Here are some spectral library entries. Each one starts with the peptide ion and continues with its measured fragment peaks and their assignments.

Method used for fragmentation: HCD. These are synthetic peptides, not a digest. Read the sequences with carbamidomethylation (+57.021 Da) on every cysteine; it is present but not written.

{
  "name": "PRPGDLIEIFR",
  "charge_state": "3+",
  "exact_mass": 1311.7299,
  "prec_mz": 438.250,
  "msms": [[120.081, 4.0, "immonium F"], [175.119, 9.7, "y1"], [197.128, 2.3], [199.180, 1.2], [215.139, 2.9, "int IE-CO"], [243.134, 3.2, "int IE"], [254.161, 6.5, "b2"], [262.134, 20.3, "b5(2+)"], [270.109, 2.3, "int PGD"], [295.674, 1.1], [304.680, 4.1], [305.157, 4.0, "y2-NH3"], [318.676, 12.6, "b6(2+)"], [322.187, 13.8, "y2"], [339.202, 2.7, "y5(2+)"], [352.215, 2.7], [361.222, 4.9], [375.218, 6.3, "b7(2+)"], [383.193, 1.4, "int PGDL"], [435.271, 30.5, "y3"], [523.262, 37.9, "b5"], [530.294, 1.5, "y9(2+)"], [546.303, 10.0, "y4-H2O"], [564.313, 100.0, "y4"], [608.349, 5.7, "y10(2+)"], [636.346, 89.3, "b6"], [677.397, 13.2, "y5"], [721.434, 3.0, "a7"], [749.430, 10.5, "b7"], [790.485, 1.1, "y6"], [878.472, 4.2, "b8"]]
}
How sure: 0.99

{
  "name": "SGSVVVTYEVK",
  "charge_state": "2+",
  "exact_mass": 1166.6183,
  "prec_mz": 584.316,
  "msms": [[117.066, 2.5, "a2"], [129.102, 2.2, "y1-H2O"], [130.086, 2.0, "y1-NH3"], [141.102, 4.2], [145.061, 8.3, "b2"], [147.113, 5.9, "y1"], [159.113, 8.2, "int SV-CO"], [171.149, 3.6, "int VV-CO"], [182.045, 2.0], [186.087, 2.1], [187.071, 2.1], [187.108, 6.5, "int SV"], [199.144, 4.7, "int VV"], [204.098, 3.4, "a3"], [214.082, 17.5, "b3-H2O"], [226.119, 2.3], [232.093, 23.7, "b3"], [235.119, 2.3], [240.171, 1.8], [246.181, 7.9, "y2"], [268.129, 2.8], [268.165, 3.7, "int SVV-H2O"], [285.155, 18.2], [286.141, 1.8], [286.174, 2.2, "int SVV"], [295.138, 2.0], [303.166, 11.8, "a4"], [313.150, 40.5, "b4-H2O"], [331.161, 22.4, "b4"], [357.213, 2.7, "y3-H2O"], [367.196, 1.7], [375.225, 3.3, "y3"], [384.225, 3.3], [385.205, 4.0], [394.164, 2.4], [394.208, 3.0], [402.234, 9.7, "a5"], [412.218, 14.0, "b5-H2O"], [419.240, 1.9, "y7(2+)"], [430.229, 15.8, "b5"], [451.745, 1.9], [493.225, 5.7], [501.302, 1.8, "a6"], [503.284, 6.0, "y9-H2O(2+)"], [511.286, 3.3, "b6-H2O"], [529.298, 2.7, "b6"], [534.786, 2.3], [535.292, 3.9], [538.288, 11.5, "y4"], [543.788, 34.9], [562.253, 5.4], [574.286, 1.8], [575.315, 8.3, "precursor-H2O(2+)"], [592.297, 5.1], [639.335, 36.0, "y5"], [673.374, 1.8], [691.368, 2.4], [738.403, 88.4, "y6"], [837.471, 100.0, "y7"], [868.438, 1.7], [904.479, 2.8], [916.473, 1.7], [936.540, 15.6, "y8"], [1023.574, 6.1, "y9"]]
}
How sure: 0.99

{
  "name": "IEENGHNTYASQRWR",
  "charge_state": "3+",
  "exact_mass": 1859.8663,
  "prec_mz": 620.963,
  "msms": [[129.102, 3.3], [169.097, 1.6], [215.139, 23.6, "a2"], [234.123, 1.5], [236.070, 2.2], [243.134, 32.8, "b2"], [251.150, 2.5], [372.176, 5.8, "b3"], [497.239, 6.3, "y12(3+)"], [521.702, 2.7], [528.272, 1.7], [534.248, 11.9], [534.584, 13.2], [534.772, 1.7], [535.795, 1.8], [540.254, 22.3, "y13(3+)"], [548.782, 1.6], [571.261, 2.5], [571.927, 2.5], [577.264, 12.9], [583.268, 33.1, "y14(3+)"], [584.249, 2.8], [585.287, 8.6], [586.926, 4.3], [591.294, 9.9, "y9(2+)"], [600.281, 1.7], [603.263, 2.5], [605.952, 3.7], [606.287, 5.5], [608.955, 6.0], [609.291, 8.8], [610.277, 2.0], [611.805, 4.9], [612.282, 2.1], [612.767, 2.4], [612.816, 1.4], [614.962, 16.7, "precursor-H2O(3+)"], [615.290, 48.3, "precursor-NH3(3+)"], [659.822, 12.6, "y10(2+)"], [680.302, 1.8, "b6"], [688.335, 22.1, "y11(2+)"], [727.836, 1.4], [728.336, 2.8], [736.839, 3.1, "y12-NH3(2+)"], [745.356, 34.1, "y12(2+)"], [750.837, 1.3], [751.350, 1.6], [792.858, 1.5], [800.872, 5.7, "y13-H2O(2+)"], [801.367, 13.3, "y13-NH3(2+)"], [806.836, 2.8], [809.877, 100.0, "y13(2+)"], [814.369, 2.4], [815.372, 5.3], [844.389, 1.8], [852.892, 1.5], [865.393, 3.0, "y14-H2O(2+)"], [865.888, 8.4, "y14-NH3(2+)"], [874.398, 42.0, "y14(2+)"], [879.387, 1.9], [879.885, 8.1], [928.453, 2.1], [1041.485, 1.5], [1072.511, 2.2]]
}
How sure: 0.99

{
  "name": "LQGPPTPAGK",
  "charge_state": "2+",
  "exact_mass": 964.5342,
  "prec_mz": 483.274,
  "msms": [[127.087, 10.1, "int GP-CO"], [129.102, 15.3, "y1-H2O"], [130.087, 4.6, "y1-NH3"], [131.118, 47.7], [147.113, 6.3, "y1"], [155.082, 13.1, "int GP"], [168.077, 3.7], [169.097, 2.8, "int PA"], [171.113, 2.0, "int PT-CO"], [186.088, 4.4, "int QG"], [186.124, 3.9, "y2-H2O"], [197.129, 2.8], [197.165, 2.4], [199.108, 2.3, "int PT"], [204.134, 16.3, "y2"], [208.097, 12.8], [214.155, 3.4, "a2"], [225.124, 19.8, "b2-NH3"], [226.119, 4.8, "int PAG"], [234.124, 3.0], [242.150, 22.8, "b2"], [244.129, 4.6], [252.134, 6.5, "int GPP"], [258.145, 3.7, "y3-NH3"], [264.134, 2.5], [266.114, 6.0], [268.166, 2.3], [275.171, 7.0, "y3"], [276.152, 2.3], [278.114, 2.8], [278.150, 5.1, "int PPT-H2O"], [282.144, 2.5, "b3-NH3"], [285.156, 1.9], [296.161, 5.5, "int PPT"], [299.172, 6.4, "b3"], [308.160, 1.9], [309.156, 1.9], [325.187, 3.6, "y7-H2O(2+)"], [334.193, 12.1, "y7(2+)"], [335.134, 3.2], [335.173, 4.5], [353.182, 8.0, "int GPPT"], [354.216, 8.5, "y4-H2O"], [372.224, 100.0, "y4"], [417.727, 10.7, "y9-H2O(2+)"], [446.203, 2.8], [455.261, 2.2, "y5-H2O"], [464.218, 2.3], [473.272, 5.9, "y5"], [503.262, 3.6], [521.273, 3.6, "int PPTPAG"], [526.298, 2.0], [539.283, 4.0], [552.315, 5.1, "y6-H2O"], [560.285, 2.3], [570.325, 20.8, "y6"], [578.295, 2.3], [649.368, 2.5, "y7-H2O"], [667.378, 26.3, "y7"], [680.372, 1.9], [706.389, 7.1, "y8-H2O"], [723.368, 2.3], [724.399, 41.8, "y8"], [835.433, 6.2, "y9-NH3"]]
}
How sure: 0.99